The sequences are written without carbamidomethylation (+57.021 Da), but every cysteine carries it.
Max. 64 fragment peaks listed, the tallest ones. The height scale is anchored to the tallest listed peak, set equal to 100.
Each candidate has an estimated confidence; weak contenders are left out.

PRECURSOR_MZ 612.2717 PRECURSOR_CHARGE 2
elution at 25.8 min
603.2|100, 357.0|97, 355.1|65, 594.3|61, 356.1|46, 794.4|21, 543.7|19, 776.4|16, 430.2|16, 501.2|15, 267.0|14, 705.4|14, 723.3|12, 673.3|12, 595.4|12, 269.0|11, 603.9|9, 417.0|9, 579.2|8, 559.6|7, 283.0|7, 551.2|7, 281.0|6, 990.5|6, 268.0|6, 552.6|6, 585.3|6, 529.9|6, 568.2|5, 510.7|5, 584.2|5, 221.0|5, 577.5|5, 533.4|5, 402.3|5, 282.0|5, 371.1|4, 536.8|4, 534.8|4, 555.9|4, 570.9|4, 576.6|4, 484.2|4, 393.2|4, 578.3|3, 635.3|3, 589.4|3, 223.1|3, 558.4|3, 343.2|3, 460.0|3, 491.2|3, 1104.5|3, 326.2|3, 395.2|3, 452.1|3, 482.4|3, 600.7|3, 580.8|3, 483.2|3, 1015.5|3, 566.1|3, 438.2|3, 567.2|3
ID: TNDVAGDGTTTAT
Match confidence: confident
Mods: none | Error: -2.0 ppm | Share of listed intensity explained: 32% | Bonds covered: 5 of 12 | Species: Bacillus subtilis | Precursor neutral mass: 1222.529 Da | Specificity: one end was not made by the enzyme | Residues the ladder does not order: T1-V4, G8-T9, T10-T13
Peak annotations:
* 393.2 = y4
* 551.2 = y6
* 723.3 = y8
* 794.4 = y9
* 430.2 = b4
* 501.2 = b5
* 558.4 = b6
* 673.3 = b7
* 705.4 = y8-H2O
* 776.4 = y9-H2O
* 990.5 = y11-H2O
* 484.2 = b5-NH3
* 1015.5 = b11-H2O
* 402.3 = a4
* 603.2 = parent-H2O²⁺

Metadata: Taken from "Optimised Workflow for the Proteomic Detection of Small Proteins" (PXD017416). The sample originates from Bacillus subtilis subsp. subtilis str. 168. Proteolysis: trypsin. Precursors were fragmented using CID. MS2 resolution: low (0.5 m/z tolerance).